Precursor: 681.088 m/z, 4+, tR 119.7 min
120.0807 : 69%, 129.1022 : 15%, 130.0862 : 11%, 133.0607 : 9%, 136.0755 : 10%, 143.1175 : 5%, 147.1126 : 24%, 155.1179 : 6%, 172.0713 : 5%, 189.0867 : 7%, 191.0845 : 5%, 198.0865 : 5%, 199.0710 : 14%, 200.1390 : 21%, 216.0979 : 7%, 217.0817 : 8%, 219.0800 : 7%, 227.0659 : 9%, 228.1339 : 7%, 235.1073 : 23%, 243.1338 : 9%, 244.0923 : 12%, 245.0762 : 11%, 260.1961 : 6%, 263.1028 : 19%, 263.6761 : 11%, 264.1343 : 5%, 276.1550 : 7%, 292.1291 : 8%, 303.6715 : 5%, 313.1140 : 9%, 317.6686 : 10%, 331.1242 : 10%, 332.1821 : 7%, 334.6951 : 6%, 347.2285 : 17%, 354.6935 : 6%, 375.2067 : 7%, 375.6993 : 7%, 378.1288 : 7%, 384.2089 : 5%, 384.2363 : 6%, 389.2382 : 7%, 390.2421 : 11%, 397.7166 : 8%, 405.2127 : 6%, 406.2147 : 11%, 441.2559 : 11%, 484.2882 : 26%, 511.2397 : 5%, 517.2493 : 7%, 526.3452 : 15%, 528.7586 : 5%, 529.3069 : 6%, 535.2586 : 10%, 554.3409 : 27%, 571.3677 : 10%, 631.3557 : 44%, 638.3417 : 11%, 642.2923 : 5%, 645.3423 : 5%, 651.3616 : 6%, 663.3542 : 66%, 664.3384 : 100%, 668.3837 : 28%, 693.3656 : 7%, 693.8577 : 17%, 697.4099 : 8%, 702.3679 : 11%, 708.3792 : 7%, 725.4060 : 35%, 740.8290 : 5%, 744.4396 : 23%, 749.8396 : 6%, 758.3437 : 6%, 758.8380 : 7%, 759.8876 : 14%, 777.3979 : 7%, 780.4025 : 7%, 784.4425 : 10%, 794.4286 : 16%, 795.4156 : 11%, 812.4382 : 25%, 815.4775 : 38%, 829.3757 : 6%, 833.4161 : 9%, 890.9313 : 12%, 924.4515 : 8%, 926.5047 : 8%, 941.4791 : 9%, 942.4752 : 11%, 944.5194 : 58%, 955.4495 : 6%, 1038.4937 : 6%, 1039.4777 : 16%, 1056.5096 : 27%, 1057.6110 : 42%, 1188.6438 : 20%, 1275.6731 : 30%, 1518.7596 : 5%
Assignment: NLRGLNGSEDFDQSMLEAIFHSIK
Match confidence: 0.99
PTMs: none
Formula: C118H185N33O39S
Calculated monoisotopic mass: 2720.3228 Da
Share of listed intensity explained: 73%
Bond coverage: 22 of 23
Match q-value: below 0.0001
Protein: Golgi-specific brefeldin A-resistance guanine nucleotide exchange factor 1 (LOC113503891, A0A7E5WNB1)
Precursor neutral mass: 2720.323 Da
Stretches of unproven order: N1-L2
Fragment ions:
y1: 147.1126
y2: 260.1961
y3: 347.2285
y4: 484.2882
y5: 631.3557
y6: 744.4396
y7: 815.4775
y8: 944.5194
y9: 1057.6110
y9^2+: 529.3069
y10: 1188.6438
y11: 1275.6731
y11^2+: 638.3417
y12^2+: 702.3679
y13: 1518.7596
y13^2+: 759.8876
y14^2+: 833.4161
y15^2+: 890.9313
y16^2+: 955.4495
b2: 228.1339
b3: 384.2363
b4: 441.2559
b5: 554.3409
b6: 668.3837
b6^2+: 334.6951
b7: 725.4060
b8: 812.4382
b9: 941.4791
b10: 1056.5096
b10^2+: 528.7586
y1-18: 129.1022
y1-17: 130.0862
y8-18: 926.5047
y12-18^2+: 693.3656
y12-17^2+: 693.8577
b6-17: 651.3616
b7-17: 708.3792
b7-17^2+: 354.6935
b8-18: 794.4286
b8-17: 795.4156
b8-18^2+: 397.7166
b9-17: 924.4515
b10-18: 1038.4937
b10-17: 1039.4777
b14-18^2+: 758.3437
b14-17^2+: 758.8380
a2: 200.1390
a5: 526.3452
a7: 697.4099
a8: 784.4425
internal-NG: 172.0713
internal-SE-28: 189.0867
internal-SM-28: 191.0845
internal-QS-18: 198.0865
internal-SE-18: 199.0710
internal-QS: 216.0979
internal-SE: 217.0817
internal-SM: 219.0800
internal-ED-18: 227.0659
internal-DF-28: 235.1073
internal-LE: 243.1338
internal-DQ: 244.0923
internal-ED: 245.0762
internal-DF: 263.1028
internal-DQS-18: 313.1140
internal-DQS: 331.1242
internal-DFD: 378.1288
immonium F: 120.0807
b9 isotope: 942.4752

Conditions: Organism of origin: Trichoplusia ni. Experimental condition: strain: High Five cells; material: purified recombinant human UBR4/KCMF1/CALM1 complex with copurified insect proteins; extract: HisTrap affinity and size-exclusion purification. Enzymatic digestion was performed using trypsin. Instrument = Orbitrap Exploris 480; fragmentation = HCD.